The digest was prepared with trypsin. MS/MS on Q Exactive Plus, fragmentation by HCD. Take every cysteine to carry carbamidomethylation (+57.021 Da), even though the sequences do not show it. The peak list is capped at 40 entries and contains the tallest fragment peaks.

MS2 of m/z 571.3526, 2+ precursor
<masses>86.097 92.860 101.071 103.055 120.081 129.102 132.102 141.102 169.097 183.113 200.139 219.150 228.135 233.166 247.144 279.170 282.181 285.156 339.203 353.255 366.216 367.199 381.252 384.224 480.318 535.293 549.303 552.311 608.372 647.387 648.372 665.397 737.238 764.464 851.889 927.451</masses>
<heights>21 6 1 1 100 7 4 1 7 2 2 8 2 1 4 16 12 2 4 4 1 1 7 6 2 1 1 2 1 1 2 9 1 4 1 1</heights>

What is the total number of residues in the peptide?
Length: 11 residues.

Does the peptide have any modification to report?
Modifications to report: none.

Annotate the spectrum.
132.102	y1
279.170	y2
228.135	b2
285.156	b3
384.224	b4
552.311	b6
665.397	b7
764.464	b8
366.216	b4-H2O
367.199	b4-NH3
535.293	b6-NH3
647.387	b7-H2O
648.372	b7-NH3
101.071	a1
200.139	a2
141.102	internal PA-CO
169.097	internal PA
219.150	internal VF-CO
247.144	internal VF
282.181	internal PAL
381.252	internal VPAL
480.318	internal PALVV
86.097	immonium L/I
120.081	immonium F

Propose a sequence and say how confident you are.
QVGVPALVVFL (confidence 0.99)

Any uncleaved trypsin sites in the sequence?
No missed cleavages.